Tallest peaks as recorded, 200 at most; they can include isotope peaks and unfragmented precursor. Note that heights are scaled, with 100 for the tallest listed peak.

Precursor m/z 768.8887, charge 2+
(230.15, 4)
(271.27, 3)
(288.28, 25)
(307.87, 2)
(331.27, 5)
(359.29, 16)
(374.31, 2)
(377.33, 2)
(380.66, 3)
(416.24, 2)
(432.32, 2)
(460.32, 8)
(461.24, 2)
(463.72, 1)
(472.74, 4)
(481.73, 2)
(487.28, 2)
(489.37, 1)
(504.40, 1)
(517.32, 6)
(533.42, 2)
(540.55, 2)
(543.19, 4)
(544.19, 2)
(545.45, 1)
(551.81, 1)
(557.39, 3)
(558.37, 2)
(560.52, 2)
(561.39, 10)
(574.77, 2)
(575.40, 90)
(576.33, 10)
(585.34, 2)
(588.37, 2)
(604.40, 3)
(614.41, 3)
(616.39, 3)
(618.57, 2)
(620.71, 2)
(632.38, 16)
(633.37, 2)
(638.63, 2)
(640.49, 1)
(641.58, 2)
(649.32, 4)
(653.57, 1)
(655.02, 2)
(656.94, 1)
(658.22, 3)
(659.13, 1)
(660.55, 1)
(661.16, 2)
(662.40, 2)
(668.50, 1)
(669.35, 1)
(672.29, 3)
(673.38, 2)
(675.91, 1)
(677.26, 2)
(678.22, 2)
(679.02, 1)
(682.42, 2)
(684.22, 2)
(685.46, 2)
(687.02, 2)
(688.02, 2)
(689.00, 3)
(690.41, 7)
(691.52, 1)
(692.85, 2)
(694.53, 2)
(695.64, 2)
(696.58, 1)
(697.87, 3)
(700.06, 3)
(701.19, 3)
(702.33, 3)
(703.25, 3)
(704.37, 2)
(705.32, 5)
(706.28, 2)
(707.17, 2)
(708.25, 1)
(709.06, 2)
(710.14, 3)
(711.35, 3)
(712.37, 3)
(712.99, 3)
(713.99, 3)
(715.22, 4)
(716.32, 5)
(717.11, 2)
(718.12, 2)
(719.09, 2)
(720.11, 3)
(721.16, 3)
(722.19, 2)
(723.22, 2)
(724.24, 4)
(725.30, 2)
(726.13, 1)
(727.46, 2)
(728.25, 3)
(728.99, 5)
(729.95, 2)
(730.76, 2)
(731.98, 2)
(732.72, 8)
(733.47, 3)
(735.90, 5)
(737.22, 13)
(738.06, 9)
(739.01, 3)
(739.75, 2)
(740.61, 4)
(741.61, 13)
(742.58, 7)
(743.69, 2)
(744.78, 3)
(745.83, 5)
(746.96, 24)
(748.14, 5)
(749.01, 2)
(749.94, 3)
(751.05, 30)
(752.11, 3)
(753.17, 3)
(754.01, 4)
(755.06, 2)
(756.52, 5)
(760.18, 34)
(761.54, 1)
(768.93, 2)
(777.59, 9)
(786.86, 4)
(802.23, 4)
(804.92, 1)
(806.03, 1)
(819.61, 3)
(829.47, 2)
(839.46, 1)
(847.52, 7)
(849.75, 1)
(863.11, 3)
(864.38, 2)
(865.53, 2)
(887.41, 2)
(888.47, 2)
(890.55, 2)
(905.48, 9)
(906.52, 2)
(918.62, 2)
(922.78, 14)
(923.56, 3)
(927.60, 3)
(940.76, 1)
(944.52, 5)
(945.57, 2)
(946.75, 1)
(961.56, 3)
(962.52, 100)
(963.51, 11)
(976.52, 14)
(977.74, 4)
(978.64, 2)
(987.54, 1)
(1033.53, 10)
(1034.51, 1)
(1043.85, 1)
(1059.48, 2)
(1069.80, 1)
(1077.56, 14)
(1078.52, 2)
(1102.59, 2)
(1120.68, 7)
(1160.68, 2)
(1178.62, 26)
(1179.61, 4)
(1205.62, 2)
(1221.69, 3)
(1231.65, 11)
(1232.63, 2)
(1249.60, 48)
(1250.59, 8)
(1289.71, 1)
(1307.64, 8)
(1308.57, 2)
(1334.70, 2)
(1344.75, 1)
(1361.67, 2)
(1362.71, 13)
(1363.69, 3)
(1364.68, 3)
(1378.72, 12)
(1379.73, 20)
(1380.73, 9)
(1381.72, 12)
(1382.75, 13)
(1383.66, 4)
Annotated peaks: 288.28 -> y2+, 575.40 -> y5+, 690.41 -> y6+, 777.59 -> y7+, 905.48 -> y8+, 976.52 -> y9+, 1077.56 -> y10+, 1178.62 -> y11+, 359.29 -> b1+, 460.32 -> b2+, 561.39 -> b3+, 632.38 -> b4+, 847.52 -> b6+, 962.52 -> b7+, 1033.53 -> b8+, 1120.68 -> b9+, 1249.60 -> b10+, 1362.71 -> b11+, 271.27 -> y2-NH3+, 557.39 -> y5-H2O+, 1160.68 -> y11-H2O+, 614.41 -> b4-H2O+, 944.52 -> b7-H2O+, 1102.59 -> b9-H2O+, 1231.65 -> b10-H2O+, 331.27 -> a1+, 432.32 -> a2+, 533.42 -> a3+, 604.40 -> a4+, 760.18 -> p-H2O++, 461.24 -> b2+ isotope, 576.33 -> y5+ isotope, 633.37 -> b4+ isotope, 691.52 -> y6+ isotope, 906.52 -> y8+ isotope, 963.51 -> b7+ isotope, 1034.51 -> b8+ isotope, 1078.52 -> y10+ isotope, 1179.61 -> y11+ isotope, 1250.59 -> b10+ isotope, 1363.69 -> b11+ isotope
Leading candidate: [+229.1629]-ETTAQSDASEIR
Conf.: near certain, 99%
PTMs: a TMT 6/10/11-plex tag on the N-terminus | Precursor mass error: -0.1 ppm | Intensity explained: 51% | Species: Mus musculus | Precursor neutral mass: 1535.763 Da

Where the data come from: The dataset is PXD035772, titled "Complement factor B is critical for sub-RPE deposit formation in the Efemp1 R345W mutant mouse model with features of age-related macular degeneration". Organism of origin: Mus musculus. The protease used was trypsin. Which instrument and fragmentation? Orbitrap Fusion Lumos and CID. Fragments were measured at unit resolution, so match them within 0.5 m/z.